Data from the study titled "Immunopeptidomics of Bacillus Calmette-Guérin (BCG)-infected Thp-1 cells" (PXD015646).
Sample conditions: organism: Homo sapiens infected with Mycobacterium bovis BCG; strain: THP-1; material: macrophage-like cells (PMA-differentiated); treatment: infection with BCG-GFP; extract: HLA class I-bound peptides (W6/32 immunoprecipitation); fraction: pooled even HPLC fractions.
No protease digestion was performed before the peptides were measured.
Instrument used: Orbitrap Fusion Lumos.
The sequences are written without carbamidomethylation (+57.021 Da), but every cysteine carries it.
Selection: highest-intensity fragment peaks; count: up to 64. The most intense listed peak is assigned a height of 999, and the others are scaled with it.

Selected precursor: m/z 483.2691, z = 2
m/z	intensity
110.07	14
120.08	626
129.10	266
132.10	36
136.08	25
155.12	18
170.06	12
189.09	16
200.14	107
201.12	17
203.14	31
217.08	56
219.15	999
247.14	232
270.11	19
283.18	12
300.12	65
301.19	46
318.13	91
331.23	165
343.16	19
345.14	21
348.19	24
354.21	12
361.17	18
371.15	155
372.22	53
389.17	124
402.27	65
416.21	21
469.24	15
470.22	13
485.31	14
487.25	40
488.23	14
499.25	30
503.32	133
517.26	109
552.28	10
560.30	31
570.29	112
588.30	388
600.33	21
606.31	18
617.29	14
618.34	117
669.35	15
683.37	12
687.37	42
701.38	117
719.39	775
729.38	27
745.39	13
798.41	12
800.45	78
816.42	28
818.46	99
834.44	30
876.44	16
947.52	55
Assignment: FVTDTAKAL (99%)
Mods: none
Precursor error: +0.7 ppm
Backbone bonds with an ion: 8 of 8
Source protein: Nicastrin (NCSTN, Q92542)
Residues: 479-487
Measured neutral mass: 964.524 Da
Residues the ladder does not order: none
Ions assigned:
y1 132.10
y2 203.14
y3 331.23
y4 402.27
y5 503.32
y6 618.34
y7 719.39
y8 818.46
b2 247.14
b3 348.19
b8 834.44
y5-H2O 485.31
y6-H2O 600.33
y7-H2O 701.38
y8-H2O 800.45
b6-H2O 617.29
b7-H2O 745.39
b8-H2O 816.42
a2 219.15
internal-TD-CO 189.09
internal-AK 200.14
internal-VT 201.12
internal-TD 217.08
internal-TAK-H2O 283.18
internal-TDT-H2O 300.12
internal-TAK 301.19
internal-TDT 318.13
internal-TAKA 372.22
internal-TDTA 389.17
internal-DTAK 416.21
immonium F 120.08